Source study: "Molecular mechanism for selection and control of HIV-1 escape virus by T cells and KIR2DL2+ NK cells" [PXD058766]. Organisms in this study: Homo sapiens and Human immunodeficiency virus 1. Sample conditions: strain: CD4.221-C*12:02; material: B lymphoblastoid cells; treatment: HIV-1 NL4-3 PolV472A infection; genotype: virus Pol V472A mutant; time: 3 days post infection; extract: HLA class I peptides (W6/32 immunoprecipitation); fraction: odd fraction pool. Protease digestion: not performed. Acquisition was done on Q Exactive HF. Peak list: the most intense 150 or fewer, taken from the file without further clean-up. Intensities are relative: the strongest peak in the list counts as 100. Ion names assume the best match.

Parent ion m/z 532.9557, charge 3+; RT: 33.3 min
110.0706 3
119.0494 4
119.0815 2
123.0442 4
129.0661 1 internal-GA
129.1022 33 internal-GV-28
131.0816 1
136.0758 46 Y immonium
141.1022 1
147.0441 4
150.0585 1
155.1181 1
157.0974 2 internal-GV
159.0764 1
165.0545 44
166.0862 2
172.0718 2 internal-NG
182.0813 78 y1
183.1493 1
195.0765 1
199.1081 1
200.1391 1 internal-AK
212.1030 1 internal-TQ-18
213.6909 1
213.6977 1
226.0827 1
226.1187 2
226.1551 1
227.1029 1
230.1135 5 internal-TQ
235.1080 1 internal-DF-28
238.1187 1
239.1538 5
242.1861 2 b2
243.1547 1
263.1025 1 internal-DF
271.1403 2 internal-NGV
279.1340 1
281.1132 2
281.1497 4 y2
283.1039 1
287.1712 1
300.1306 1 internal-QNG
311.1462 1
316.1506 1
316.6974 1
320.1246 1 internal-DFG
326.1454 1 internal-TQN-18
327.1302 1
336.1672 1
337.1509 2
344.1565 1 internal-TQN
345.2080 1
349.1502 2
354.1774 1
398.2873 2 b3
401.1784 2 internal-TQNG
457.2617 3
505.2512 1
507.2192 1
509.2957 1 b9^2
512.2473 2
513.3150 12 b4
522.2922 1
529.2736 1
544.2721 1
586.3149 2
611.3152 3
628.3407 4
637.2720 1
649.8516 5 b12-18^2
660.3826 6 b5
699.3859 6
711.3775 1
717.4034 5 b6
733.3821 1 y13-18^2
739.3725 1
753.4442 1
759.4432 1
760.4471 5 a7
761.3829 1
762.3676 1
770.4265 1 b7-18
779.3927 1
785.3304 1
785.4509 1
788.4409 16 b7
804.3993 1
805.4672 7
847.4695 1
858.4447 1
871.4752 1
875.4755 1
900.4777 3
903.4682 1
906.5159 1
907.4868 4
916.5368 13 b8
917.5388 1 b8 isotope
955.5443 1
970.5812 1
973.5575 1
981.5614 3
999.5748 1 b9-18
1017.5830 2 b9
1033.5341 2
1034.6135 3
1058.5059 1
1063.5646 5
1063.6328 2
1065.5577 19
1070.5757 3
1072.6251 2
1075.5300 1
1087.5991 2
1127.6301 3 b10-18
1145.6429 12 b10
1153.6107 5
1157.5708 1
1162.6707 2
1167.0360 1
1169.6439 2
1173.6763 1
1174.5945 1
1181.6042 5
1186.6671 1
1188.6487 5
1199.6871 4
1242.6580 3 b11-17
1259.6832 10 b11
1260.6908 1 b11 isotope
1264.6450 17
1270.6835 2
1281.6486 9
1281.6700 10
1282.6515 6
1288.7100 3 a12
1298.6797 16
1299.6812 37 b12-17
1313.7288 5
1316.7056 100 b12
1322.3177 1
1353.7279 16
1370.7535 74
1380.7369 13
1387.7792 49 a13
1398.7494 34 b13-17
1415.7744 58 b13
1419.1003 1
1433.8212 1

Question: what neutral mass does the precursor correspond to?
Evaluating 3 × (m/z − 1.00728) gives 1595.845 Da.

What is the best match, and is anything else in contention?
LKRDFGAKTQNGVY
Match probability: 0.99

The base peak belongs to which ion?
The ion b12 accounts for m/z 1316.7056: the first 12 residues (LKRDFGAKTQNG), charge 1+.